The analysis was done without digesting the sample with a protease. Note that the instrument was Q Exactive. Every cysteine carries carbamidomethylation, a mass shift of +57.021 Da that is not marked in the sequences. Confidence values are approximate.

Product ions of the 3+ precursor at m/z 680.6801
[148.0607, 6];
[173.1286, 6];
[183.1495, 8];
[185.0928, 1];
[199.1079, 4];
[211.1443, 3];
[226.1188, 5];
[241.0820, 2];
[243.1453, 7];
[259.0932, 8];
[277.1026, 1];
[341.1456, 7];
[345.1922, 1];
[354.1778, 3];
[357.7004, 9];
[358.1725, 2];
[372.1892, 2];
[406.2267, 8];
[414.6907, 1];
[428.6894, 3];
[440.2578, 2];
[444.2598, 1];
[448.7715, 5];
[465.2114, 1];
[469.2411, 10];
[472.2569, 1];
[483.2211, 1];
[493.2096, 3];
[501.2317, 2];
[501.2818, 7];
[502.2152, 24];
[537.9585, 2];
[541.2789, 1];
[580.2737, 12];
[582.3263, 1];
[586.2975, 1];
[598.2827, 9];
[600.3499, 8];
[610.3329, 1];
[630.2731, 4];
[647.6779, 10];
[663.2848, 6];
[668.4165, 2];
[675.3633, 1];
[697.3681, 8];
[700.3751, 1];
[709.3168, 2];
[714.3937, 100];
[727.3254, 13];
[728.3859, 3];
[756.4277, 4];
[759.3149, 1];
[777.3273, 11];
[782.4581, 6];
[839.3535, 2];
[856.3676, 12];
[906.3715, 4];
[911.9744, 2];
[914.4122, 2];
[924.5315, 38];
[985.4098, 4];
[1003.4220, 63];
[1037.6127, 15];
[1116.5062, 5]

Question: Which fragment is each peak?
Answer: y1 = 148.0607, y2 = 277.1026, y5 = 663.2848, y6 = 777.3273, y7 = 906.3715, y8 = 1003.4220, y8²⁺ = 502.2152, y9 = 1116.5062, b5 = 501.2818, b6 = 600.3499, b7 = 714.3937, b7²⁺ = 357.7004, b8²⁺ = 406.2267, b9 = 924.5315, b10 = 1037.6127, y2-H2O = 259.0932, y6-H2O = 759.3149, y8-H2O = 985.4098, y8-H2O²⁺ = 493.2096, b7-NH3 = 697.3681, int. PL-CO = 183.1495, int. PL = 211.1443, int. GPA = 226.1188, int. NK = 243.1453, int. PEN = 341.1456, int. ENK-H2O = 354.1778, int. ENK = 372.1892, int. PENK = 469.2411, int. ENKE = 501.2317, int. PENKE = 598.2827, int. PENKEE = 727.3254

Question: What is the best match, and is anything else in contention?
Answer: KGPAFVNPLIPENKEEEE [99%]

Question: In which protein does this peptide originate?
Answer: Acyl-coenzyme A thioesterase 9, mitochondrial (Acot9, Q9R0X4, Mus musculus), residues 211 to 228.

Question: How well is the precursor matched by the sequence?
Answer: Taking 680.6810 as the calculated m/z, the error equals -1.3 ppm.

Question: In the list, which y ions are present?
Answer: y1, y2, y5, y6, y7, y8 and y9.